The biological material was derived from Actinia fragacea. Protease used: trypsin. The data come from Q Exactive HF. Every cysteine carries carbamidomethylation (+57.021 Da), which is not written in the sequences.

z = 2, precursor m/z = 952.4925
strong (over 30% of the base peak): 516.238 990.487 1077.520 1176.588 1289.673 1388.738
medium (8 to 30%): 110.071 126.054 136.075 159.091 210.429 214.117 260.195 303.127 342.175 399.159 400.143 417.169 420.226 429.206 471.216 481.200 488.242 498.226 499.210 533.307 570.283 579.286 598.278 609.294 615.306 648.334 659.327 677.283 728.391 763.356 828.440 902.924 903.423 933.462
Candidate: SSGANVVLVSGGIDDLCLK (very strong, 99%)
Mods: only the fixed ones
Molecular formula: C80H138N22O29S
Calculated mass: 1902.9721 Da
Share of listed intensity explained: 77%
Precursor neutral mass: 1902.970 Da
Ion assignments:
* 214.117 = NV internal
* 260.195 = y2
* 303.127 = b4
* 342.175 = GANV internal
* 399.159 = b5-18
* 400.143 = b5-17
* 417.169 = b5
* 420.226 = y3
* 488.242 = a6
* 498.226 = b6-18
* 499.210 = b6-17
* 516.238 = b6
* 533.307 = y4
* 598.278 = b7-17
* 615.306 = b7
* 648.334 = y5
* 728.391 = b8
* 763.356 = y6
* 828.440 = y16-17^2+
* 933.462 = y8
* 990.487 = y9
* 1077.520 = y10
* 1176.588 = y11
* 1289.673 = y12
* 1388.738 = y13